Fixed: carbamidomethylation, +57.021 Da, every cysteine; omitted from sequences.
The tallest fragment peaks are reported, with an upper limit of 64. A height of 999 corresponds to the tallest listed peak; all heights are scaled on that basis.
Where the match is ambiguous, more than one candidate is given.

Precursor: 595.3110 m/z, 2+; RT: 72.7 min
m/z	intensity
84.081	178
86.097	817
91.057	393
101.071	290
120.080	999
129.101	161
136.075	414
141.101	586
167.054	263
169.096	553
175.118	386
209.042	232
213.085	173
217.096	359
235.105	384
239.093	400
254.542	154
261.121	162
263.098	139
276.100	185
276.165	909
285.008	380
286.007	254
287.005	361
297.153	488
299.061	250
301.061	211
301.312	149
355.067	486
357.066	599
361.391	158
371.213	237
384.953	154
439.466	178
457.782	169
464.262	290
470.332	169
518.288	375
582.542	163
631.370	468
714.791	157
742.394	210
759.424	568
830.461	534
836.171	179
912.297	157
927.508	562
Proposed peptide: FDPAQILETR
Posterior probability: 99%
Other possibilities: none
PTMs: none
Molecular formula: C53H84N14O17
Precursor error: -5.4 ppm
Explained intensity: 56%
Backbone bonds with an ion: 7 of 9
Species: Nitrospira moscoviensis
Measured neutral mass: 1188.607 Da
Residues whose order the peaks leave open: F1-D2, L7-E8
Annotation:
86.097: imm. L/I
101.071: imm. Q
120.080: imm. F
141.101: int PA-CO
169.096: int PA
175.118: y1
213.085: int DP
235.105: a2
263.098: b2
276.165: y2
297.153: int PAQ
371.213: y6-H2O(2+)
464.262: y8(2+)
518.288: y4
631.370: y5
742.394: y6-NH3
759.424: y6
830.461: y7
927.508: y8

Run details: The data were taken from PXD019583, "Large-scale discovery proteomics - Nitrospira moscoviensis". The sample was obtained from Nitrospira moscoviensis. Conditions of this sample: run type: fraction series; strain: M-1; genome: NZ_CP011801.1; material: cells; medium: NOB mineral salts medium with nitrite; setting: membrane bioreactor, steady state; extract: soluble protein fraction, high pH reversed-phase fractionated; fraction: high pH fraction 5. Digestion was done with trypsin. The mass spectrometer used for acquisition was Q Exactive.